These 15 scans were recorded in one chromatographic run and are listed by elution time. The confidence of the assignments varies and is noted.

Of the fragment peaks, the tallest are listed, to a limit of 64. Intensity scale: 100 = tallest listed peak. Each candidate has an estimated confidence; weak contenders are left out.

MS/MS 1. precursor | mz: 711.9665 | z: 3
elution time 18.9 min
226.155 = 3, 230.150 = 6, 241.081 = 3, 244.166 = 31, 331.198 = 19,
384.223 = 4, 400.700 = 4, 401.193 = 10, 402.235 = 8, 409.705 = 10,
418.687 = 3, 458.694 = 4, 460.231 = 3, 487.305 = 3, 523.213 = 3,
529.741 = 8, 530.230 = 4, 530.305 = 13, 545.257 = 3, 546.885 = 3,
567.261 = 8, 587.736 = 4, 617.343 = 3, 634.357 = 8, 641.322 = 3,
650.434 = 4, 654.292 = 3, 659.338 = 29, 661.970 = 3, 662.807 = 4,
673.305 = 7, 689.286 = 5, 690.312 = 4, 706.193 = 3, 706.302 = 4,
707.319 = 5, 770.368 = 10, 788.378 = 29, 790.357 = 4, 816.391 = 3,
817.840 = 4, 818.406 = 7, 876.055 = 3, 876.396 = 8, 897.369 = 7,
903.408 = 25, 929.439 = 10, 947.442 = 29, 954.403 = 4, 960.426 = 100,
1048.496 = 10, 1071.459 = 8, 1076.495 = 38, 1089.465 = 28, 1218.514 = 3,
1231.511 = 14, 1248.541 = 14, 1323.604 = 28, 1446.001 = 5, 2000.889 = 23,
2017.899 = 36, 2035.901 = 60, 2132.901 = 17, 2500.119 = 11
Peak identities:
- y_2, 244.166
- y_3, 331.198
- y_4, 402.235
- y_6, 659.338
- y_7, 788.378
- y_8, 903.408
- y_9, 960.426
- y_10, 1089.465
- y_11, 1218.514
- b_2, 230.150
- b_7^2+, 458.694
- b_8^2+, 523.213
- b_9^2+, 587.736
- y_2-H2O, 226.155
- y_4-H2O, 384.223
- y_6-H2O, 641.322
- y_7-H2O, 770.368
- y_10-H2O, 1071.459
- y_17-H3PO4^2+, 954.403
- b_4-H2O, 487.305
- b_7-H3PO4, 818.406
- b_7-H3PO4^2+, 409.705
- b_8-H3PO4, 947.442
- b_9-H3PO4, 1076.495
- b_10-H3PO4^2+, 567.261
- b_11-H3PO4, 1248.541
- b_14-H3PO4^2+, 817.840
Top hit: KTKFDS(ph)EEEGDEEQASPK
Estimated confidence: probable, 90%
Also possible: KT(ph)KFDSEEEGDEEQASPK (unlikely, 5%)
Too few site-determining ions to place the modification firmly.
Chemical formula: C85H133N22O40P
Theoretical neutral mass: 2132.8787 Da

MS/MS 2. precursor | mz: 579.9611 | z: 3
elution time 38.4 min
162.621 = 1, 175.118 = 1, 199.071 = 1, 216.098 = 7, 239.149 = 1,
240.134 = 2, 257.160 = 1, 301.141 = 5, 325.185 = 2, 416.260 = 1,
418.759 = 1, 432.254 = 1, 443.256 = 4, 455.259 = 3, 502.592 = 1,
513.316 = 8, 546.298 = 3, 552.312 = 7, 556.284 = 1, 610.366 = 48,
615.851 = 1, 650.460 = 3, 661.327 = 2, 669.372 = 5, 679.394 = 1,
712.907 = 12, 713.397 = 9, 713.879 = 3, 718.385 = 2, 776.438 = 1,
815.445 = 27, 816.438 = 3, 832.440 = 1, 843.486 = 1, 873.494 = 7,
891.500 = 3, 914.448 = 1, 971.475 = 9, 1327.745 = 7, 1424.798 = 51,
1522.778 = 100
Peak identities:
- y_1, 175.118
- y_4, 416.260
- y_5, 513.316
- y_5^2+, 257.160
- y_6, 610.366
- y_9, 971.475
- y_14, 1522.778
- b_2, 216.098
- y_7-H3PO4, 679.394
- y_8-H3PO4, 776.438
- y_9-H3PO4, 873.494
- y_12-H3PO4^2+, 615.851
- y_13-H3PO4, 1327.745
- y_14-H3PO4, 1424.798
- y_14-H3PO4^2+, 712.907
- b_2-NH3, 199.071
- b_13-H3PO4^2+, 669.372
- int. PTQK, 455.259
- int. PPTQK, 552.312
Top hit: TNPPTQKPPS(ph)PPLAGR
Estimated confidence: confident, 98%
Chemical formula: C73H121N22O25P
Theoretical neutral mass: 1736.8611 Da

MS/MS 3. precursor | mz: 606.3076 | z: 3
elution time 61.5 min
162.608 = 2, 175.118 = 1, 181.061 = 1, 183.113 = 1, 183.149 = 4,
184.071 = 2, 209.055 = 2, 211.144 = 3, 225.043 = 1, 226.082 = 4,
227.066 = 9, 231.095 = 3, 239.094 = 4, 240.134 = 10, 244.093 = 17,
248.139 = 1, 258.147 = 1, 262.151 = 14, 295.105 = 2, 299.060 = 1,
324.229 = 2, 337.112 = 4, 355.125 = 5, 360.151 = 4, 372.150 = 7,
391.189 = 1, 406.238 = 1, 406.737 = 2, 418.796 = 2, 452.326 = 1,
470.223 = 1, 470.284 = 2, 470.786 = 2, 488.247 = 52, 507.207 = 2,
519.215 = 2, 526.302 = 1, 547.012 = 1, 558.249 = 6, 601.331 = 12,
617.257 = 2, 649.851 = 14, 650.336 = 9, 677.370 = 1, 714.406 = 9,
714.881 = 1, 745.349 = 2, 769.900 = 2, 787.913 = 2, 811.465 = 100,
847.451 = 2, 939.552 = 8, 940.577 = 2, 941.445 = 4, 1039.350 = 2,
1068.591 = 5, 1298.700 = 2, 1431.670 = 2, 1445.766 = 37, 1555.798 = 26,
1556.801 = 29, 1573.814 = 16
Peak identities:
- y_1, 175.118
- y_2, 262.151
- y_3, 391.189
- y_4, 488.247
- y_5, 601.331
- y_6, 714.406
- y_7, 811.465
- y_7^2+, 406.238
- y_8, 939.552
- y_8^2+, 470.284
- y_9, 1068.591
- y_11, 1298.700
- y_11^2+, 649.851
- y_12, 1445.766
- y_13, 1573.814
- b_2, 244.093
- b_3, 372.150
- b_4, 519.215
- y_9-NH3^2+, 526.302
- y_12-NH3^2+, 714.881
- y_13-H2O, 1555.798
- y_13-NH3, 1556.801
- b_2-H2O, 226.082
- b_2-NH3, 227.066
- b_3-NH3, 355.125
- int. PL-CO, 183.149
- int. PL, 211.144
- int. TE, 231.095
- int. PLL, 324.229
- int. KPLL, 452.326
- int. FTEE, 507.207
Top hit: DQQFTEEKPLLPESR
Estimated confidence: confident, 99%
Chemical formula: C79H125N21O28
Theoretical neutral mass: 1815.9003 Da

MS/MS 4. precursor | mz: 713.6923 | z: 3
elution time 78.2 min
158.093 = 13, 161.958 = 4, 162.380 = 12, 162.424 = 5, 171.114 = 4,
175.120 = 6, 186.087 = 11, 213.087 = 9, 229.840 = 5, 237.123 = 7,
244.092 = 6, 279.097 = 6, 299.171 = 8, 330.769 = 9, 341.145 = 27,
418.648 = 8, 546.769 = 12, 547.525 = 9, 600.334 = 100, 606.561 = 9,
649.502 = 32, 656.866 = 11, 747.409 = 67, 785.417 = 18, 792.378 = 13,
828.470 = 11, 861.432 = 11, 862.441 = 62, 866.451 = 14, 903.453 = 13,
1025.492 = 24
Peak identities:
- y_5, 600.334
- y_6, 747.409
- y_8, 1025.492
- b_2, 186.087
- b_3, 299.171
- b_7, 785.417
- a_2, 158.093
- int. PD, 213.087
- int. DQ, 244.092
- int. YD, 279.097
- int. PDQ, 341.145
Top hit: NALKQETVETYDFPDQIK
Estimated confidence: probable, 90%
Chemical formula: C95H147N23O33
Theoretical neutral mass: 2138.0532 Da

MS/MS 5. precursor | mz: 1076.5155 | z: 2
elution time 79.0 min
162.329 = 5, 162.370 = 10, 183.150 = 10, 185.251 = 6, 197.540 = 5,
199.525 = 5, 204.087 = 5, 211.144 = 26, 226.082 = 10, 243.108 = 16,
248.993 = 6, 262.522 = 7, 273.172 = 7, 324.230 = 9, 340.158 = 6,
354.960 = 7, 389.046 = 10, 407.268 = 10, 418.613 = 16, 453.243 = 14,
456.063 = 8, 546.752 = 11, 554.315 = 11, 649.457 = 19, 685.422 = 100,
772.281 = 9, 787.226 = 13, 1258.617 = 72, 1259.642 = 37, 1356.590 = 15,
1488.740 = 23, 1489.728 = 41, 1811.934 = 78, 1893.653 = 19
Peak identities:
- y_6, 685.422
- y_11, 1356.590
- b_2, 243.108
- b_3, 340.158
- b_4, 453.243
- y_11-H3PO4, 1258.617
- y_16-H3PO4, 1811.934
- b_2-NH3, 226.082
- int. PL-CO, 183.150
- int. PL, 211.144
- int. PLITE, 554.315
Top hit: NQPLITEPS(ph)YEDPALEKK
Estimated confidence: probable, 90%
Chemical formula: C92H147N22O35P
Theoretical neutral mass: 2151.0137 Da

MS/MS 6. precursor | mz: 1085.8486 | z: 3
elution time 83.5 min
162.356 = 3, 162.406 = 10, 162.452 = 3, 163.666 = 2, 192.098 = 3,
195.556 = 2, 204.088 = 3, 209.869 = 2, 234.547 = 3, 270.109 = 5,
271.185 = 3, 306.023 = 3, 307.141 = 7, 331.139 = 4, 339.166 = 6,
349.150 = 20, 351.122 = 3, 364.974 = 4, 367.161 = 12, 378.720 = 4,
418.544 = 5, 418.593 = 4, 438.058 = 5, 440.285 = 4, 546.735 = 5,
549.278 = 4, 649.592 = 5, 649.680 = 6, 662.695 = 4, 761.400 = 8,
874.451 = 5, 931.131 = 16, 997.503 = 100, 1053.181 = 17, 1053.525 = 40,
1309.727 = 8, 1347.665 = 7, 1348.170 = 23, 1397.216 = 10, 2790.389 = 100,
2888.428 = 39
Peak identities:
- y_10, 997.503
- y_13, 1309.727
- y_15^2+, 761.400
- y_17^2+, 874.451
- y_27^2+, 1347.665
- y_29, 2888.428
- b_3-H3PO4, 270.109
- b_4-H3PO4, 367.161
- p-H3PO4^3+, 1053.181
- p-H3PO4^3+ iso1, 1053.525
Top hit: (ac)-SAS(ph)PPPPAASDHLSAPEPDALKPAGPTPSQSR
Estimated confidence: possible, 45%
Also possible: (ac)-S(ph)ASPPPPAASDHLSAPEPDALKPAGPTPSQSR (unlikely, 15%); other (possible, 40%)
Too few site-determining ions to place the modification firmly.

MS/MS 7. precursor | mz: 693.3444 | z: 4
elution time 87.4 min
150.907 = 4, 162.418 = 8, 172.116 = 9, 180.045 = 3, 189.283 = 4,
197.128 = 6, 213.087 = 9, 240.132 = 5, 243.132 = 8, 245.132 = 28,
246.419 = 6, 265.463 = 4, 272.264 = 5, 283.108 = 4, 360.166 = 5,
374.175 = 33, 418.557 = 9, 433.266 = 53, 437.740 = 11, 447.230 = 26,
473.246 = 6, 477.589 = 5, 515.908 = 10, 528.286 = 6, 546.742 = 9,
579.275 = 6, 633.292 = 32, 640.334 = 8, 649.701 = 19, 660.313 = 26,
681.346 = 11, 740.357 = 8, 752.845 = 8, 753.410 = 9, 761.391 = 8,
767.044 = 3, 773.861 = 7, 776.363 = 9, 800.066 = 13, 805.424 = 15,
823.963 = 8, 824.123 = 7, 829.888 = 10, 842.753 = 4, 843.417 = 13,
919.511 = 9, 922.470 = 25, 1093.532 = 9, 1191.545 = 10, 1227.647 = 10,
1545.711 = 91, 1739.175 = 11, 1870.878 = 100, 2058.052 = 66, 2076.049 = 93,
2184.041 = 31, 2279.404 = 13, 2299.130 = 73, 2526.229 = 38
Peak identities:
- y_4, 447.230
- y_6, 633.292
- y_7, 761.391
- y_8^2+, 437.740
- y_11, 1191.545
- y_13^2+, 660.313
- y_15, 1545.711
- y_15^3+, 515.908
- y_18, 1870.878
- y_24, 2526.229
- y_24^3+, 842.753
- b_2, 245.132
- b_3, 374.175
- b_4, 473.246
- int. PD, 213.087
- int. LE, 243.132
Top hit: MLEVLGEKPDLPEGASDDIKADASNR
Estimated confidence: probable, 90%
Chemical formula: C116H192N32O44S
Theoretical neutral mass: 2769.3491 Da

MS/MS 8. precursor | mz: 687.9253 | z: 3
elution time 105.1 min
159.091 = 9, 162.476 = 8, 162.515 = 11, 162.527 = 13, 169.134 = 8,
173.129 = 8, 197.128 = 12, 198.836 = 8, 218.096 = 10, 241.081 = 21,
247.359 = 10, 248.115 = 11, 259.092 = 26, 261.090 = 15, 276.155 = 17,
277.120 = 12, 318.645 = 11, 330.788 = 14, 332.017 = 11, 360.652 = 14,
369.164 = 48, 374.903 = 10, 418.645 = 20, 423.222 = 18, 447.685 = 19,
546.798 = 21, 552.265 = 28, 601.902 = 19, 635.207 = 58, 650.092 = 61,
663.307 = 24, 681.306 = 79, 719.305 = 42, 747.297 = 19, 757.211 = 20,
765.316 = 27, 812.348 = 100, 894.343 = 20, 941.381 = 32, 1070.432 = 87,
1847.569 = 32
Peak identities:
- y_2, 276.155
- y_3, 423.222
- y_4, 552.265
- y_5, 681.306
- y_6, 812.348
- y_8, 1070.432
- b_2-H2O, 248.115
- b_7-H3PO4, 765.316
- b_8-H3PO4^2+, 447.685
- int. EE-H2O, 241.081
- int. EE, 259.092
- int. EM, 261.090
- int. EF, 277.120
Top hit: QHDSDS(ph)LEEEMEEFEK
Estimated confidence: possible, 55%
Also possible: QHDS(ph)DSLEEEMEEFEK (possible, 45%)
Too few site-determining ions to place the modification firmly.

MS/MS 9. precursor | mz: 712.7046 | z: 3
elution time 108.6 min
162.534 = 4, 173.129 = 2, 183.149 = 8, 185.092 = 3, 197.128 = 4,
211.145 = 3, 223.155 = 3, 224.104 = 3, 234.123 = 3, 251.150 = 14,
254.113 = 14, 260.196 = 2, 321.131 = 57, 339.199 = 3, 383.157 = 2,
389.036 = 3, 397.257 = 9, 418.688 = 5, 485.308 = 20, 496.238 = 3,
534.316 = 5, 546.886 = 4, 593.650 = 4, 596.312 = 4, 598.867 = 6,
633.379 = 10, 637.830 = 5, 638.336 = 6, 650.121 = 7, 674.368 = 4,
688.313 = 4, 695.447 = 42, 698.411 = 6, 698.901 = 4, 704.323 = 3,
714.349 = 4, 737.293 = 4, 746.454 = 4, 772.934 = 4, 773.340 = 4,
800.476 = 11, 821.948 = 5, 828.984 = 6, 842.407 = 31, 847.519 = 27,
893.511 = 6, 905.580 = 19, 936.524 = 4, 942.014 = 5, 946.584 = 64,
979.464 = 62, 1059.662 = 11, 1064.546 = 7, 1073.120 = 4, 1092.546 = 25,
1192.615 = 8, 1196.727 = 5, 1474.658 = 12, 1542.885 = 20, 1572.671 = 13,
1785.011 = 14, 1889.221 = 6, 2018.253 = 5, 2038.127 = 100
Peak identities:
- y_2, 260.196
- y_3, 397.257
- y_4, 534.316
- y_5, 633.379
- y_6, 746.454
- y_7, 847.519
- y_8, 946.584
- y_9, 1059.662
- y_10, 1196.727
- y_10^2+, 598.867
- y_12^2+, 698.411
- y_13, 1542.885
- y_15, 1785.011
- y_16^2+, 936.524
- b_3-H3PO4, 254.113
- b_4-H3PO4, 383.157
- b_5-H3PO4, 496.238
- b_7-H3PO4, 714.349
- b_8-H3PO4, 842.407
- b_9-H3PO4, 979.464
- b_10-H3PO4, 1092.546
- b_11-H3PO4^2+, 596.312
- int. PS, 185.092
- int. HI-CO, 223.155
- int. HI, 251.150
Top hit: S(ph)PSELFAQHIVTIVHHIK
Estimated confidence: probable, 90%
Also possible: SPS(ph)ELFAQHIVTIVHHIK (unlikely, 10%)
Too few site-determining ions to place the modification firmly.
Chemical formula: C95H151N26O28P
Theoretical neutral mass: 2135.0929 Da

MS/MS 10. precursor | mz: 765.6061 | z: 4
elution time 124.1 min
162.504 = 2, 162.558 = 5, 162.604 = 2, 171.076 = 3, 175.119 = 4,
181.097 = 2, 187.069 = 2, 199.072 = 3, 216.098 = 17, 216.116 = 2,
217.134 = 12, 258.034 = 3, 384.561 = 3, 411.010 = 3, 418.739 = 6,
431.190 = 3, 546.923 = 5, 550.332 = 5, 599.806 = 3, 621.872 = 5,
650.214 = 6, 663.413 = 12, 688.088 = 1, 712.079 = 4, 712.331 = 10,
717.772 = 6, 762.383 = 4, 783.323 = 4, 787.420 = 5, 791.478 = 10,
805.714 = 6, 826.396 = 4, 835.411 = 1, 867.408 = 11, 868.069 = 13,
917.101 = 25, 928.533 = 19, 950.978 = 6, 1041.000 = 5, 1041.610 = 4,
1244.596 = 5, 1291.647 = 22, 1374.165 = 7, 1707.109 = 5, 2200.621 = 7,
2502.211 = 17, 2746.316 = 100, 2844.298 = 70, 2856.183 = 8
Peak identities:
- y_1, 175.119
- y_4, 550.332
- y_5, 663.413
- y_6, 791.478
- y_7, 928.533
- y_8, 1041.610
- y_23^3+, 867.408
- y_25, 2844.298
- b_2, 216.098
- y_23-H3PO4, 2502.211
- y_25-H3PO4, 2746.316
- b_2-NH3, 199.072
- int. GE, 187.069
- int. PFGE, 431.190
Top hit: TNPFGESGGSKSEES(ph)EDSILHQLYIVR
Estimated confidence: unlikely, 20%
Also possible: TNPFGESGGSKS(ph)EESEDSILHQLYIVR (unlikely, 15%); TNPFGESGGS(ph)KSEESEDSILHQLYIVR (unlikely, 15%); TNPFGES(ph)GGSKSEESEDSILHQLYIVR (unlikely, 15%); other (unlikely, 35%)
Too few site-determining ions to place the modification firmly.

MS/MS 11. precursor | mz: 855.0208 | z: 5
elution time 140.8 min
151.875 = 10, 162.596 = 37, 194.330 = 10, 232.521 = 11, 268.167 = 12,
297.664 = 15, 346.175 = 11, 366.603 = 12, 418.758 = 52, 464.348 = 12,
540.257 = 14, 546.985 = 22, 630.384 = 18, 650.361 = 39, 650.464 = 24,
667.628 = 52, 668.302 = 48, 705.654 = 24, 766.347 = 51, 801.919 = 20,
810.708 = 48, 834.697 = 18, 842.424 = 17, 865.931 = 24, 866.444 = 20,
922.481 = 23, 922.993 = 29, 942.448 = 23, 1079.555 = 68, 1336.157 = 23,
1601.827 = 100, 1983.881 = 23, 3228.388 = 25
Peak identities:
- y_9, 942.448
- y_10^2+, 540.257
- y_16, 1601.827
- y_17^2+, 865.931
- y_18^2+, 922.481
- y_21^2+, 1079.555
- b_18^3+, 667.628
- b_18-NH3, 1983.881
Top hit: DDISHEALHEQMAASVHEISNLIEPVAIAAHSDASQLGHK
Estimated confidence: possible, 60%
Also possible: other (possible, 40%)

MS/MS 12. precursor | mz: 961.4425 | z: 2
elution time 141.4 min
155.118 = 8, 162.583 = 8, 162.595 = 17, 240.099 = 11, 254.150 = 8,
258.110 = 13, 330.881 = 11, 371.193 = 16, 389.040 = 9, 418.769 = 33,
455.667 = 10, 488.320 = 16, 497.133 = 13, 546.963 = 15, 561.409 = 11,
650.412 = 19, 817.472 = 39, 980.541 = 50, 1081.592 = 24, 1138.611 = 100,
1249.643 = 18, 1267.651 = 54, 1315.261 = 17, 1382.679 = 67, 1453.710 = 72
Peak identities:
- y_4, 488.320
- y_7, 817.472
- y_8, 980.541
- y_9, 1081.592
- y_10, 1138.611
- y_11, 1267.651
- y_12, 1382.679
- y_13, 1453.710
- y_11-H2O, 1249.643
- b_3-H3PO4, 258.110
- b_4-H3PO4, 371.193
Top hit: TS(ph)SIADEGTYTLDSIIR
Estimated confidence: possible, 50%
Also possible: TSS(ph)IADEGTYTLDSIIR (unlikely, 30%); T(ph)SSIADEGTYTLDSIIR (unlikely, 15%)
Too few site-determining ions to place the modification firmly.

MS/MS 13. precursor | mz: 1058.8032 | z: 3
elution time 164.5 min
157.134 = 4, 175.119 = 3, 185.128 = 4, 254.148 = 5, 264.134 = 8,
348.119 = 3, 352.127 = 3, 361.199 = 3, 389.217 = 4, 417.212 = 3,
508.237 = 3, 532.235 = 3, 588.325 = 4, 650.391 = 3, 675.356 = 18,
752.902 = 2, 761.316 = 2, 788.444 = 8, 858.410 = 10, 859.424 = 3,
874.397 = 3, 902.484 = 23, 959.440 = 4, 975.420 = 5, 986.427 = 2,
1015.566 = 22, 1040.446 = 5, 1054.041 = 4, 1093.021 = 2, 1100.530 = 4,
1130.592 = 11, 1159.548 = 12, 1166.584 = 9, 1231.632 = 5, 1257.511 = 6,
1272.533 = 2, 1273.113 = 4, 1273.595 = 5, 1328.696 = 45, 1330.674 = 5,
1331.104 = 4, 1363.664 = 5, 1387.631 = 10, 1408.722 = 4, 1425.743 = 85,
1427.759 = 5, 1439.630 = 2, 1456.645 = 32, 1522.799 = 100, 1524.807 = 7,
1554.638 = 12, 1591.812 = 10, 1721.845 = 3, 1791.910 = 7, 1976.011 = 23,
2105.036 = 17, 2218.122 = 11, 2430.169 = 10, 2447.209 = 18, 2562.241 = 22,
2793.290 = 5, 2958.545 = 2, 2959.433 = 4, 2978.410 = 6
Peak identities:
- y_1, 175.119
- y_2, 361.199
- y_4, 588.325
- y_5, 675.356
- y_6, 788.444
- y_7, 902.484
- y_8, 1015.566
- y_9, 1130.592
- y_10, 1231.632
- y_11, 1328.696
- y_12, 1425.743
- y_13, 1522.799
- y_16^2+, 959.440
- y_20, 2430.169
- b_2, 185.128
- b_3, 352.127
- b_10, 1257.511
- y_12-NH3, 1408.722
- y_13-H2O^2+, 752.902
- y_14-H3PO4, 1591.812
- y_17-H3PO4, 1976.011
- y_18-H2O^2+, 1093.021
- y_19-H3PO4, 2218.122
- y_21-H3PO4, 2447.209
- y_22-H3PO4, 2562.241
- b_3-H3PO4, 254.148
- b_4-H3PO4, 417.212
- b_5-H3PO4, 532.235
- b_7-H3PO4, 761.316
- b_8-H3PO4, 874.397
- b_12-H3PO4, 1387.631
- b_13-H3PO4, 1554.638
- a_2, 157.134
- int. PPPTD, 508.237
Top hit: ALS(ph)YDDNLERPMS(ph)PPPTDINISNLWR
Estimated confidence: confident, 99%
Chemical formula: C132H206N36O49P2S
Theoretical neutral mass: 3173.3930 Da

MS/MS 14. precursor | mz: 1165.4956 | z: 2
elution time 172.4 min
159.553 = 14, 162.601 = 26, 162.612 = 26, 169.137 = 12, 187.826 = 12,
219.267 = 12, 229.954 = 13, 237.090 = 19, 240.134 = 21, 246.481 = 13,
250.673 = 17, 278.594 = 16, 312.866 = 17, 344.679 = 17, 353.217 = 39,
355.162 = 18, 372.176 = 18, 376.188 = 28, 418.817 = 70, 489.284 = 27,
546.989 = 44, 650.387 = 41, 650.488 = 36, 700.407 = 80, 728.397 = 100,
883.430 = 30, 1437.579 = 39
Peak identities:
- y_2, 237.090
- b_2, 240.134
- b_3, 355.162
- b_6, 728.397
- a_6, 700.407
Top hit: (pyro)-QKDLFLPLS(ph)LEDDDSQGESM
Estimated confidence: possible, 40%
Also possible: (pyro)-QKDLFLPLSLEDDDS(ph)QGESM (unlikely, 20%); other (possible, 40%)
Too few site-determining ions to place the modification firmly.

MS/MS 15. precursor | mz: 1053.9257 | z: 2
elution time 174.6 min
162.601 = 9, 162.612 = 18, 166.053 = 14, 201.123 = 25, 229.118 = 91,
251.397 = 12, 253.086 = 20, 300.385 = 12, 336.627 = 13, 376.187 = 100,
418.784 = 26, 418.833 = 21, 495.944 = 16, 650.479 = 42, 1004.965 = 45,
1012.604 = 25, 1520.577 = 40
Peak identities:
- y_1, 166.053
- y_2, 253.086
- b_2, 229.118
- b_3, 376.187
- y_14-H3PO4, 1520.577
- a_2, 201.123
Top hit: DLFLPLSLEDDDS(ph)QGESM(ox)
Estimated confidence: possible, 60%
Also possible: DLFLPLS(ph)LEDDDSQGESM(ox) (unlikely, 30%)
Too few site-determining ions to place the modification firmly.

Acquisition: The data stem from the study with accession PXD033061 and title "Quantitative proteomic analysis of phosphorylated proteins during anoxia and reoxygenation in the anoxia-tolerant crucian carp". Organism(s): Carassius carassius. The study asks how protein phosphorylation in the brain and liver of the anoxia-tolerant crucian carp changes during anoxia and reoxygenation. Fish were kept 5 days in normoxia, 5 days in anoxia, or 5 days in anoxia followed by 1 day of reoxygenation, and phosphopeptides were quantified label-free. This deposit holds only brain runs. Recorded for this sample: material: brain; extract: phosphopeptides (TiO2 enrichment). For digestion, trypsin was used. The mass spectrometer was Q Exactive.